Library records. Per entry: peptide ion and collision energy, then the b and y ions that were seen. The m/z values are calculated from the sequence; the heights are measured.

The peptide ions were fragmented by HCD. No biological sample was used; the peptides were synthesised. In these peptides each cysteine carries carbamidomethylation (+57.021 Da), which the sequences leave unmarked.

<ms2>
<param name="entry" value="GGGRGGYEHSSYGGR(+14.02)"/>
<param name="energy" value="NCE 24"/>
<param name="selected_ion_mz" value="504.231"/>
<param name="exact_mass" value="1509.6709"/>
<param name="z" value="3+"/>
<productMz>303.178 389.186 436.194 453.707 466.241 479.710 523.226 553.273 592.260 604.758 605.279 640.305 661.779 734.322 777.364</productMz>
<relInt>11 33 100 3 21 62 16 57 5 6 8 94 3 48 6</relInt>
<assignment>"y3" "y7++" "b9++" "y8++" "y4" "b10++" "b11++" "y5" "y11++" "b12++" "b7" "y6" "b14++" "b8" "y7"</assignment>
</ms2>

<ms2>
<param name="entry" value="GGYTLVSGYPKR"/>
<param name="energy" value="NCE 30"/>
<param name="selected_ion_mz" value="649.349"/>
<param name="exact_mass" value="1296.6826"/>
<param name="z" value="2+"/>
<productMz>175.119 278.114 354.195 379.161 400.267 403.730 460.272 492.245 510.795 591.314 592.327 620.352 678.346 707.383 806.452 898.430 919.536 1020.584</productMz>
<relInt>20 11 2 23 16 4 6 15 12 6 2 31 2 100 80 1 29 13</relInt>
<assignment>"y1" "b3" "y6++" "b4" "y3" "y7++" "y8++" "b5" "y9++" "b6" "y10++" "y5" "b7" "y6" "y7" "b9" "y8" "y9"</assignment>
</ms2>

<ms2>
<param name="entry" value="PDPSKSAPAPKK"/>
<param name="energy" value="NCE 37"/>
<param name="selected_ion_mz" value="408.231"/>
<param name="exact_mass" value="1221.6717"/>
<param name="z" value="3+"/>
<productMz>147.113 186.634 213.087 270.679 275.208 310.140 342.172 372.261 397.172 413.761 443.298 457.277 505.803 525.267 540.350 611.388 683.336 698.420 826.515 913.547</productMz>
<relInt>23 1 60 15 17 3 2 100 5 2 16 3 7 3 47 13 3 29 9 16</relInt>
<assignment>"y1" "y3++" "b2" "y5++" "y2" "b3" "b7++" "y3" "b4" "y8++" "y4" "y9++" "y10++" "b5" "y5" "y6" "b7" "y7" "y8" "y9"</assignment>
</ms2>

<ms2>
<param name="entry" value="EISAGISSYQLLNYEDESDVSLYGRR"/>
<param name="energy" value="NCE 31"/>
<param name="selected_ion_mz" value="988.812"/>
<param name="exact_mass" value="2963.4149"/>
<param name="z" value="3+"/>
<productMz>175.119 243.134 330.166 425.748 458.225 591.299 648.813 713.334 794.866 850.489 851.887 908.436 964.971 1029.000 1052.548 1110.532 1154.048 1181.591 1197.564 1254.106 1282.617 1296.618 1318.135 1361.651</productMz>
<relInt>5 11 3 1 7 6 3 2 4 15 11 15 12 12 2 20 29 11 100 14 38 1 16 42</relInt>
<assignment>"y1" "b2" "b3" "y7++" "b5" "y10++" "y11++" "y12++" "y13++" "y7" "y14++" "b9" "y16++" "y17++" "y9" "y18++" "y19++" "y10" "y20++" "y21++" "y22++" "y11" "y23++" "y24++"</assignment>
</ms2>

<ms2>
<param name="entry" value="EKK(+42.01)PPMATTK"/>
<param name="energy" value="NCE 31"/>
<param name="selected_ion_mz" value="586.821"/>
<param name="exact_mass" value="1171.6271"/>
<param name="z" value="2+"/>
<productMz>147.113 248.160 258.145 349.208 420.245 428.250 458.252 522.299 648.339 745.391 915.497</productMz>
<relInt>12 4 7 2 2 31 10 2 10 100 19</relInt>
<assignment>"y1" "y2" "b2" "y3" "y4" "b3" "y8++" "y9++" "y6" "y7" "y8"</assignment>
</ms2>

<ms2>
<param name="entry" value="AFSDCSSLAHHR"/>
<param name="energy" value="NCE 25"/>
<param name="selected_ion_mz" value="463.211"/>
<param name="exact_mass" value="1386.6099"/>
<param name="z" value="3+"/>
<productMz>175.119 219.113 312.178 404.215 449.237 484.230 520.274 541.743 585.259 633.358 658.794 720.390 807.422</productMz>
<relInt>3 10 5 2 4 13 5 11 100 2 8 3 3</relInt>
<assignment>"y1" "b2" "y2" "y7++" "y3" "y8++" "y4" "y9++" "y10++" "y5" "y11++" "y6" "y7"</assignment>
</ms2>

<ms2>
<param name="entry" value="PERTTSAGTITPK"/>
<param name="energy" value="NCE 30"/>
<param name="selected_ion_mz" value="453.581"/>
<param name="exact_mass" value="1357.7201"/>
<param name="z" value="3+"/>
<productMz>147.113 227.103 242.629 244.166 280.176 293.153 336.669 345.213 372.188 383.204 400.698 451.222 458.297 484.251 507.764 558.288 559.345 566.820 585.299 616.366 631.341 672.331 687.404 743.368 774.436 800.390 901.437 1014.521</productMz>
<relInt>18 3 4 100 3 11 18 26 7 5 5 15 12 4 2 7 12 9 12 49 37 25 15 11 8 16 25 5</relInt>
<assignment>"y1" "b2" "b4++" "y2" "y5++" "b5++" "b6++" "y3" "b7++" "b3" "b8++" "b9++" "y4" "b4" "b10++" "b11++" "y5" "y11++" "b5" "y6" "y12++" "b6" "y7" "b7" "y8" "b8" "b9" "b10"</assignment>
</ms2>

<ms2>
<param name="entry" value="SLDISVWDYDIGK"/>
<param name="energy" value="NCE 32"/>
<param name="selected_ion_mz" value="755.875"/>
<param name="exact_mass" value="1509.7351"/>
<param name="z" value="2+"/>
<productMz>147.113 201.123 204.134 316.150 317.218 429.234 432.245 498.245 516.266 595.309 710.336 896.415 995.483 1082.515 1195.599 1310.626</productMz>
<relInt>3 63 17 100 18 4 15 5 4 21 20 48 18 51 10 17</relInt>
<assignment>"y1" "b2" "y2" "b3" "y3" "b4" "y4" "y8++" "b5" "y5" "y6" "y7" "y8" "y9" "y10" "y11"</assignment>
</ms2>

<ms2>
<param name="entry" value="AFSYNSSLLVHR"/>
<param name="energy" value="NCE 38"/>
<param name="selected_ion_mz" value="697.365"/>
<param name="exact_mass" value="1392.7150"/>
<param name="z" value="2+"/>
<productMz>175.119 219.113 306.145 312.178 406.243 411.246 524.330 544.796 637.414 724.446 811.478 925.521 1088.585 1175.617</productMz>
<relInt>84 70 33 60 2 47 46 1 33 55 84 100 36 58</relInt>
<assignment>"y1" "b2" "b3" "y2" "y7++" "y3" "y4" "y9++" "y5" "y6" "y7" "y8" "y9" "y10"</assignment>
</ms2>

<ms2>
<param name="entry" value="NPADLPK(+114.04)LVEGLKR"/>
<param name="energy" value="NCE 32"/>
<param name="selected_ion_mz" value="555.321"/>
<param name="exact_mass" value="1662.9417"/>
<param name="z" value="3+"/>
<productMz>175.119 212.103 283.140 301.685 303.214 351.219 398.167 407.761 416.298 473.319 482.267 511.251 528.830 577.356 602.362 633.898 691.412 701.430 726.930 745.422 775.457 814.515 850.442 1056.652 1153.705</productMz>
<relInt>13 11 5 2 3 5 7 2 2 22 2 6 3 100 48 27 23 36 25 2 14 24 3 3 10</relInt>
<assignment>"y1" "b2" "b3" "y5++" "y2" "y6++" "b4" "y7++" "y3" "y4" "b8++" "b5" "y8++" "y9++" "y5" "y10++" "y11++" "y6" "y12++" "b13++" "y13++" "y7" "b7" "y8" "y9"</assignment>
</ms2>

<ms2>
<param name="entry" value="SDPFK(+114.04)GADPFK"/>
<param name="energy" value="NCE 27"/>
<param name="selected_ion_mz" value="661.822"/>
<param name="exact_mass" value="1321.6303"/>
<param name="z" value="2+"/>
<productMz>147.113 203.066 294.181 300.119 391.234 447.187 506.261 512.267 560.793 577.298 618.306 634.320 689.325 876.457 932.411 1023.526 1120.579</productMz>
<relInt>2 3 1 2 22 1 2 1 100 1 2 16 4 7 6 3 6</relInt>
<assignment>"y1" "b2" "y2" "b3" "y3" "b4" "y4" "y8++" "y9++" "y5" "y10++" "y6" "b5" "y7" "b8" "y8" "y9"</assignment>
</ms2>